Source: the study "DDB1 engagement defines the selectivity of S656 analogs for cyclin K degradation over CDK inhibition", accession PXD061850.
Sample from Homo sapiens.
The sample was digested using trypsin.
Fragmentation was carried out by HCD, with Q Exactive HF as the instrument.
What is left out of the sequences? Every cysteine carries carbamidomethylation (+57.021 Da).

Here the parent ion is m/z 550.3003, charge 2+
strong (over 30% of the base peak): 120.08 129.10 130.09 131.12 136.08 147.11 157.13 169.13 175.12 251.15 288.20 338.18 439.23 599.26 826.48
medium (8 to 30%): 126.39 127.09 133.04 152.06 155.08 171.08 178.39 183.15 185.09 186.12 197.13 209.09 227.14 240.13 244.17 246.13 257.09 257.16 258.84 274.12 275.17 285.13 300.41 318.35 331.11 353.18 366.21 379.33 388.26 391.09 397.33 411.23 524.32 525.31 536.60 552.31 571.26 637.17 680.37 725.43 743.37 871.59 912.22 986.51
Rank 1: ICTSLHIQK
Est. probability: 99%
Molecular formula: C47H82N14O14S; Calculated monoisotopic mass: 1098.5856 Da; Mass error: +0.4 ppm; Protein's organism: Homo sapiens
Peaks accounted for: 129.10: y1-H2O; 130.09: y1-NH3; 133.04: Imm-C(cam); 147.11: y1; 246.13: a2; 257.16: y2-H2O; 274.12: b2; 275.17: y2; 388.26: y3; 525.31: y4; 725.43: y6; 826.48: y7; 986.51: y8